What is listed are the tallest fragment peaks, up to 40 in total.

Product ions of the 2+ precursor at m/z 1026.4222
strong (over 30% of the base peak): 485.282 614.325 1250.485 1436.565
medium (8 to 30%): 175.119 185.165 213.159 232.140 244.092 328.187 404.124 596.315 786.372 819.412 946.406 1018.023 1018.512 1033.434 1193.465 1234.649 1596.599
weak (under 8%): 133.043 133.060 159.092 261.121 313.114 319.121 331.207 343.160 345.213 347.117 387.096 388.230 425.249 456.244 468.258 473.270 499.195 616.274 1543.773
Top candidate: LVDQC[+57.0215]WGC[+57.0215]SC[+57.0215]GDEPGVGR (prob. 99%)
Modifications: carbamidomethylation on C5, carbamidomethylation on C8 and carbamidomethylation on C10
Calculated monoisotopic mass: 2050.8295 Da
Explained intensity: 85%
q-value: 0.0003
Neutral mass: 2050.830 Da
Annotated peaks:
485.282 y5
1250.485 y12
614.325 y6
1436.565 y13
1033.434 y10
232.140 y2
185.165 a2
1193.465 y11
404.124 internal DQC[+57.0215]
1596.599 y14
946.406 y9
786.372 y8
213.159 b2
244.092 internal DQ
175.119 y1
596.315 y6-H2O
328.187 b3
468.258 y5-NH3
319.121 internal C[+57.0215]W-CO
388.230 y4
159.092 W immonium
616.274 b5
456.244 b4
347.117 internal C[+57.0215]W
133.043 C(cam) immonium
343.160 internal VDQ
331.207 y3

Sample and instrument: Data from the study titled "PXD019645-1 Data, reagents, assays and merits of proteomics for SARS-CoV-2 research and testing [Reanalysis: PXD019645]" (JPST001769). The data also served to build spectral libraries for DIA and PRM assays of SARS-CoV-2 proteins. Cell line proteomes, likely fractionated for deep coverage and in part stable isotope labelled; LC-MS/MS on Orbitrap Fusion Lumos; reprocessed with MaxQuant. The peptides come from proteins digested with trypsin. Acquired on Orbitrap Fusion Lumos.